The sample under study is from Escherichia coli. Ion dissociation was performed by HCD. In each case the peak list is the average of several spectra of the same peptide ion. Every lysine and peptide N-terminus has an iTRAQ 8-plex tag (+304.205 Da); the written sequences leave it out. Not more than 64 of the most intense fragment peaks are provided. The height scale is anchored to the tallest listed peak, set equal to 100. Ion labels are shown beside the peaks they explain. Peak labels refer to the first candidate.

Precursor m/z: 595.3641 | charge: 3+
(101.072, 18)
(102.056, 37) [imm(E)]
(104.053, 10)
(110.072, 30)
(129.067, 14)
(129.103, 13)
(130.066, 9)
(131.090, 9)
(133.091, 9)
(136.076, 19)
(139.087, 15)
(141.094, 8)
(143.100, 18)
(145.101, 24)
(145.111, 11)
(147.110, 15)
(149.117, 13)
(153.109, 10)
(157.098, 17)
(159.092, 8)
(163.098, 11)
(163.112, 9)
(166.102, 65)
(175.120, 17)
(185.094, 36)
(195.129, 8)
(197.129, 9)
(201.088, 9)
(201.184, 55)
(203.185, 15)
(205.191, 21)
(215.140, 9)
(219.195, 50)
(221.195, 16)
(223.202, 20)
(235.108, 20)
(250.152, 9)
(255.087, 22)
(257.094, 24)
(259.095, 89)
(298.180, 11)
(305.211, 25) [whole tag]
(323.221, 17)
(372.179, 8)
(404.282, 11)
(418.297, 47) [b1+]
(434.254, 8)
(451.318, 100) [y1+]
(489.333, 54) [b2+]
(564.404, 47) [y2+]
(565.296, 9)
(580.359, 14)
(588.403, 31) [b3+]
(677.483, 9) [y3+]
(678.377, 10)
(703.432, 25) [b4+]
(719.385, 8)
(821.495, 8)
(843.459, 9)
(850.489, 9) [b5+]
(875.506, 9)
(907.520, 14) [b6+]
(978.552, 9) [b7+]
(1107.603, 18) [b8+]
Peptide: LAVN(deam)FGAEILK
P(correct): 99%
Also possible: none in contention
Modified residues: deamidation on N4 | Monoisotopic mass: 1783.0705 Da